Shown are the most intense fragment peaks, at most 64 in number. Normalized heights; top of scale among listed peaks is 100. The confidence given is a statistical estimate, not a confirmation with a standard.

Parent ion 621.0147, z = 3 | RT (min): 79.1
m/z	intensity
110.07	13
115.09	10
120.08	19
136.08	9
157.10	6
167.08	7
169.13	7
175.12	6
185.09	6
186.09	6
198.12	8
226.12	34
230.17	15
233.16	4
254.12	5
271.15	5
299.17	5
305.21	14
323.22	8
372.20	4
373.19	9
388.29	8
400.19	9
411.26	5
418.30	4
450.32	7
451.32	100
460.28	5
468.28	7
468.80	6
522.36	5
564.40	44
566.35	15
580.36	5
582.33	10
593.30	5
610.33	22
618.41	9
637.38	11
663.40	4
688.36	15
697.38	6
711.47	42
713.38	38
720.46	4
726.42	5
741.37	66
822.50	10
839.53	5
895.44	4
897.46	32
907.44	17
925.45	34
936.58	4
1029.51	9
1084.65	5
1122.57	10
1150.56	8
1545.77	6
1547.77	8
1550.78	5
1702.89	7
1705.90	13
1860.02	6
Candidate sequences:
#1 NREPLMPSPQFIK[TMTpro]	99%
Modifications: a TMTpro tag on K13
Chemical formula: C78[13C]7H138N20[15N]2O22S
Matched intensity: 69%
Bonds covered: 9 of 12
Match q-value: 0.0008
Observed mass: 1860.022 Da
Order taken from the database: N1-R2, P4-L5, P7-S8
Assigned peaks:
immonium F	120.08
internal-PS-CO	157.10
internal-PS-H2O	167.08
internal-PS	185.09
internal-PQ-CO	198.12
internal-PQ	226.12
b2-NH3+	254.12
b2+	271.15
intact tag	305.21
a3+	372.20
internal-PQF	373.19
b3+	400.19
y1+	451.32
y5-NH3++	460.28
y5++	468.80
y2+	564.40
a5+	582.33
b5-NH3+	593.30
b5+	610.33
y3+	711.47
a6+	713.38
b6+	741.37
y4-NH3+	822.50
y4+	839.53
a8+	897.46
b8-H2O+	907.44
b8+	925.45
y5+	936.58
a10+	1122.57
b10+	1150.56

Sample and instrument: The sample comes from Mus musculus. Sample conditions: material: chondrocytes; extract: total protein (unenriched); fraction: 04. The proteins had been digested by trypsin. Instrument for these spectra: Orbitrap Fusion Lumos.